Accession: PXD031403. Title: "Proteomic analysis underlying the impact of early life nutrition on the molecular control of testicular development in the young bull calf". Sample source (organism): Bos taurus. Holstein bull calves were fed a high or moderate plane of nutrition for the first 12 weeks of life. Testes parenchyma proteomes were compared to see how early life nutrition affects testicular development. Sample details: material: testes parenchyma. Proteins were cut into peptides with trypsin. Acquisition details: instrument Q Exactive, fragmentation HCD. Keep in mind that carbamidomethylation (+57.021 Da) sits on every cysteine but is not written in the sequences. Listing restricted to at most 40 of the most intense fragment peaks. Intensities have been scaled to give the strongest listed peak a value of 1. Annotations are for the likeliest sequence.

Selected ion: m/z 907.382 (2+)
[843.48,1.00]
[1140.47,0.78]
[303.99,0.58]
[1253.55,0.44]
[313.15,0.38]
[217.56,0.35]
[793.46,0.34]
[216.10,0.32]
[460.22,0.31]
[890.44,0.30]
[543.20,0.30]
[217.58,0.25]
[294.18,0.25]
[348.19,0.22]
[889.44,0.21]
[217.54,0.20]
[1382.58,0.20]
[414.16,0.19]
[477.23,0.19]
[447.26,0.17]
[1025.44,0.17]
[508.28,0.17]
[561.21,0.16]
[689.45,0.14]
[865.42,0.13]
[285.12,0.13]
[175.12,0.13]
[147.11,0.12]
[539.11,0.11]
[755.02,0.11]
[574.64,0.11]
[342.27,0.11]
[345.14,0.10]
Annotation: y_1 147.11, y_2 294.18, y_4 508.28, y_7 865.42, y_8 1025.44, y_9 1140.47, y_10 1253.55, y_11 1382.58, b_5 561.21, b_4-H2O 414.16, b_5-H2O 543.20, internal SQE 345.14
Candidate peptides:
- ESSQEIDCNDQDVFK | confident
Elemental formula: C73H112N20O32S
Share of listed intensity explained: 35%
Bond coverage: 8 of 14